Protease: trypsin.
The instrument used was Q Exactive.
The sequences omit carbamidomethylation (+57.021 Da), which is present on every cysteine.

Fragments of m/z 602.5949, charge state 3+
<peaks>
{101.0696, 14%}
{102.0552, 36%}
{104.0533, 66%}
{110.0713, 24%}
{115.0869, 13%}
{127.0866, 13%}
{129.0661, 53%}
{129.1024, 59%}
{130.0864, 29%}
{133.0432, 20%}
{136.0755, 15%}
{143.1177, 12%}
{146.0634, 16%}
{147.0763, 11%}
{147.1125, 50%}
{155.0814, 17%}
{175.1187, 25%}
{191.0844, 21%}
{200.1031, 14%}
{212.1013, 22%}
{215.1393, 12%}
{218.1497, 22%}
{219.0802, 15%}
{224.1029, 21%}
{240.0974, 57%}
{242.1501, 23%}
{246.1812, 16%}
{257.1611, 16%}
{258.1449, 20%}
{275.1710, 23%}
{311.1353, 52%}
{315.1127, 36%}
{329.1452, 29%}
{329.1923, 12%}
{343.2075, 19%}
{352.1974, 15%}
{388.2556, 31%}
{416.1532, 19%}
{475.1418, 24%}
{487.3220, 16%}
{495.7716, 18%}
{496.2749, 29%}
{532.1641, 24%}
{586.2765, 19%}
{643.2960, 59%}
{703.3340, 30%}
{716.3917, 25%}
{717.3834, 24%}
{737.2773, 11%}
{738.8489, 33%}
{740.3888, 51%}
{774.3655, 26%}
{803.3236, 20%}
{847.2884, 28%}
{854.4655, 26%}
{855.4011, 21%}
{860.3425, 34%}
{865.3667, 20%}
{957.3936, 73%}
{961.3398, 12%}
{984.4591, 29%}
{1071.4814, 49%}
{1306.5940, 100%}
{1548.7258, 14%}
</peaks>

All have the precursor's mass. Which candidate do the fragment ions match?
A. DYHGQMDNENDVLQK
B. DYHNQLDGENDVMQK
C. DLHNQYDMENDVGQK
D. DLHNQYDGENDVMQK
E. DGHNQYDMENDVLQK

A.

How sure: almost certain, 99%
Assigned peaks:
Q immonium	101.07
E immonium	102.06
M immonium	104.05
H immonium	110.07
y1-H2O	129.10
y1-NH3	130.09
Y immonium	136.08
y1	147.11
y2-H2O	257.16
y2-NH3	258.14
y2	275.17
int NDV	329.15
y3	388.26
b3	416.15
y4	487.32
y6	716.39
b7	847.29
b8	961.34
Probable second peptide in the scan: CGPCGPCGPGCGPCGPR [z=3] - y1 175.12, b3 315.11, y3 329.19, b4 475.14, b5 532.16, y5 586.28, y6 643.30, y7 803.32, y8 860.34, y9 957.39